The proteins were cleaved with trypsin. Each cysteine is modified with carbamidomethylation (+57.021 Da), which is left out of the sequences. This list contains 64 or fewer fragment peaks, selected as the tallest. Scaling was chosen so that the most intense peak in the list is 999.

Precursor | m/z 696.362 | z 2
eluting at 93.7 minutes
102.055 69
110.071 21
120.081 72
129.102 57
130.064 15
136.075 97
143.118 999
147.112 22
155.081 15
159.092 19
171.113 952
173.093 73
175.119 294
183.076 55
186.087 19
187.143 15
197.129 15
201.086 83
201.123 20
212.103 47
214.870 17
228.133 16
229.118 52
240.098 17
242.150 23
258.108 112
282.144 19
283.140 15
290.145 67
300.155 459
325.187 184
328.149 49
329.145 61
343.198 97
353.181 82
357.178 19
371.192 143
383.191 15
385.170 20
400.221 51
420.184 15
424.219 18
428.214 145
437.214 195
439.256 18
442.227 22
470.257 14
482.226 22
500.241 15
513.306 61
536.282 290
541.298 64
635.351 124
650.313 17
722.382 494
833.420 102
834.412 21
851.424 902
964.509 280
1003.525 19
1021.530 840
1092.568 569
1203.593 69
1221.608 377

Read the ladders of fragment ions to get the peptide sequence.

The precursor's neutral mass is 1390.709 Da, given m/z 696.362 and charge 2+.

y series, C-terminal residue first, counted from water plus a proton (19.018):
y1 175.119: +156.101 = R
y2 290.145: +115.026 = D
y3 437.214: +147.069 = F
y4 536.282: +99.068 = V
y5 635.351: +99.069 = V
y6 722.382: +87.031 = S
y7 851.424: +129.042 = E
y8 964.509: +113.085 = L/I
y9 1021.530: +57.021 = G
y10 1092.568: +71.038 = A
y11 1221.608: +129.040 = E
How far from the last y ion to MH+? 170.11 = a gap (could be A + V, or G + L/I, in either order)

b series, N-terminal residue first, counted from a proton (1.007):
b2 171.113: +170.106 = a gap (could be A + V, or G + L/I, in either order)
b3 300.155: +129.042 = E
b4 371.192: +71.037 = A
b5 428.214: +57.022 = G
b6 541.298: +113.084 = L/I

Sequence with mass gaps: [170.106 Da]EAGLESVVFDR. Any L could be I.

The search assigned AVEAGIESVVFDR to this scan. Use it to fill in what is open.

AV weighs 170.106, for the gap of 170.106.
Whole peptide: calculated 1390.709 Da, measured 1390.709.

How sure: almost certain
Peaks accounted for: 175.119 [y1 +R], 290.145 [y2 +D], 437.214 [y3 +F], 536.282 [y4 +V], 635.351 [y5 +V], 722.382 [y6 +S], 851.424 [y7 +E], 964.509 [y8 +I], 1021.530 [y9 +G], 1092.568 [y10 +A], 1221.608 [y11 +E], 171.113 [b2 +AV], 300.155 [b3 +E], 371.192 [b4 +A], 428.214 [b5 +G], 541.298 [b6 +I], 420.184 [y3-NH3], 833.420 [y7-H2O], 1003.525 [y9-H2O], 1203.593 [y11-H2O], 282.144 [b3-H2O], 353.181 [b4-H2O], 143.118 [a2], 343.198 [a4], 400.221 [a5], 513.306 [a6], 173.093 [internal-EA-CO], 183.076 [internal-EA-H2O], 201.086 [internal-EA], 201.123 [internal-VE-CO], 229.118 [internal-VE], 240.098 [internal-EAG-H2O], 242.150 [internal-AGI], 258.108 [internal-EAG], 357.178 [internal-VEAG], 102.055 [immonium E], 120.081 [immonium F]